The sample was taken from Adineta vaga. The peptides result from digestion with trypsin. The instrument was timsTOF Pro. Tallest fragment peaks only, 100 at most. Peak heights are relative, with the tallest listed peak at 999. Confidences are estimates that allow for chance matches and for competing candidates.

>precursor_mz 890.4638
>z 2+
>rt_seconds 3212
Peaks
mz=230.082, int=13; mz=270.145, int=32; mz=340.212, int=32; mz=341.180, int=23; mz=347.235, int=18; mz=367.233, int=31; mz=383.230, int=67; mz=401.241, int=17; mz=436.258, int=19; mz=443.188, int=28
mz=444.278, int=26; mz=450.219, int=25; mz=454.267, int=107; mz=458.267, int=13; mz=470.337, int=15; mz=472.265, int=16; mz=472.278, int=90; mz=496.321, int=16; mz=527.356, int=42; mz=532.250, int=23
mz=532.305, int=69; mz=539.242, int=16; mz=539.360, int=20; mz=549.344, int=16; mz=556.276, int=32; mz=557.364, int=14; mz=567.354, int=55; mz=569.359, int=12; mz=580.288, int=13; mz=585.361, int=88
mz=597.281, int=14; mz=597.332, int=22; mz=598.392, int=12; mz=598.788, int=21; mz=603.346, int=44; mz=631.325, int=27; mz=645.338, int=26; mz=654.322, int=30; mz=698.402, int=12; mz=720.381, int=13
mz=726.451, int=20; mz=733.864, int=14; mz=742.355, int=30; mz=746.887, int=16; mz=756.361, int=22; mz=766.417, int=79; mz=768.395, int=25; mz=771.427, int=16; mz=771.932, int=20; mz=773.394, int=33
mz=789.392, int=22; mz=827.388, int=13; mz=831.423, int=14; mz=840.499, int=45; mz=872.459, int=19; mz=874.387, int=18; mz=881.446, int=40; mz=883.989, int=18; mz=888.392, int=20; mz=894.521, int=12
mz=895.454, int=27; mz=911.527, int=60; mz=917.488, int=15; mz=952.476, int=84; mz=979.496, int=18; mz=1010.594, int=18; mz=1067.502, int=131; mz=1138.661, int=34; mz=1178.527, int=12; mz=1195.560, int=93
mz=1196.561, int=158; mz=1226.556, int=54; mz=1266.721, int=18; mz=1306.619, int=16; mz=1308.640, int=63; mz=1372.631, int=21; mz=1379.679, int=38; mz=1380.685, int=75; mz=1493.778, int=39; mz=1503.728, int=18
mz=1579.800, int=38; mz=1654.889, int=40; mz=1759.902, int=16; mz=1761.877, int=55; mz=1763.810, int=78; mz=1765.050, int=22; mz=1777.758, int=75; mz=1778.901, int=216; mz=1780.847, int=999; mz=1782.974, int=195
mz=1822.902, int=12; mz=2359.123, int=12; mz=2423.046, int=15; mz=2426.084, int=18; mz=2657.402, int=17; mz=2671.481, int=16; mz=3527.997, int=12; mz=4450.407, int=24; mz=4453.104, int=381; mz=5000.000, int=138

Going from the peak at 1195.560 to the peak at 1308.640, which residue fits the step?
The residue mass of leucine or isoleucine (L/I) is 113.084, which matches the gap of 113.080.

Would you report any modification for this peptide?
No.

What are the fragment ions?
y5 (532.305), y6 (603.346), y7 (766.417), y8 (895.454), y9 (952.476), y10 (1067.502), y11 (1195.560), y12 (1308.640), y13 (1379.679), y14(2+) (746.887), y15 (1579.800), b4 (401.241), b5 (472.278), b6 (585.361), y4-NH3 (458.267), y11-NH3 (1178.527), b3-H2O (270.145), b4-H2O (383.230), b5-H2O (454.267), b6-H2O (567.354), a6 (557.364)

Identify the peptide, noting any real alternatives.
SLSIAIQDGEYAGQTVK (secure)

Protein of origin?
Bis(5'-adenosyl)-triphosphatase (EDS130_LOCUS17055, A0A815QIF9, Adineta ricciae), residues 372 to 388.